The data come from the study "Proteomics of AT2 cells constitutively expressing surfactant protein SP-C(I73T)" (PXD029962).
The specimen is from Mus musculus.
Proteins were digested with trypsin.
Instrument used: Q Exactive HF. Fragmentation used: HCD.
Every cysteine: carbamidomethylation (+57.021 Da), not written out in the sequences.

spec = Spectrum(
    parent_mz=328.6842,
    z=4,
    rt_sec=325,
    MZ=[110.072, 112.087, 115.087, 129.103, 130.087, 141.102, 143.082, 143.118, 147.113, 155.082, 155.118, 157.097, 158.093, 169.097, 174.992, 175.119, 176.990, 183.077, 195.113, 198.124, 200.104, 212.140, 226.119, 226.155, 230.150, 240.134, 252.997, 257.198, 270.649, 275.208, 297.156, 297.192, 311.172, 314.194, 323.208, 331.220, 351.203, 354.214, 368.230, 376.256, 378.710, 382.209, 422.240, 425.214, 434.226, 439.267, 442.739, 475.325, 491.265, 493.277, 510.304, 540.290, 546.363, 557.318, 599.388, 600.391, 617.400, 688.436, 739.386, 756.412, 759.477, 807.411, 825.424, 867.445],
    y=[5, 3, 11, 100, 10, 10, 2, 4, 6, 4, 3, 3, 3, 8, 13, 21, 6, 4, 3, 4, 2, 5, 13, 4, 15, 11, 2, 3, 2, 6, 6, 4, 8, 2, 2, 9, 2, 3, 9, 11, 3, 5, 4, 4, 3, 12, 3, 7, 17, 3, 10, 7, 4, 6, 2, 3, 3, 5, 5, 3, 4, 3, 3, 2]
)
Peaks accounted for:
112.087 imm. R-NH3
157.097 b3-H2O++
158.093 y1-NH3+
175.119 y1+
270.649 y4-NH3++
314.194 y2-NH3+
331.220 y2+
378.710 y6++
434.226 y7-NH3++
442.739 y7++
491.265 y8++
540.290 y4-NH3+
557.318 y4+
739.386 y6-NH3+
756.412 y6+
867.445 y7-NH3+
Candidate peptides: {"TTKPQAQPERR": 0.99}
Modified residues: none | Formula: C54H94N20O18 | Theoretical neutral mass: 1310.7055 Da | Error: +1.7 ppm | Bond coverage: 6 of 10 | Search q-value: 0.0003 | Protein match: Ferrochelatase, mitochondrial (Fech, P22315) | Location: 54-64 | Precursor neutral mass: 1310.708 Da | Stretches of unproven order: T1-K3, A6-Q7, P8-E9
Probably co-isolated: KPAAAAVTKK [z=3] - y1+ 147.113, b2+ 226.155, y2+ 275.208, b3+ 297.192, b4+ 368.230, y3+ 376.256, b5+ 439.267, y4+ 475.325, b6+ 510.304, y5+ 546.363, y6+ 617.400, y7+ 688.436, y8+ 759.477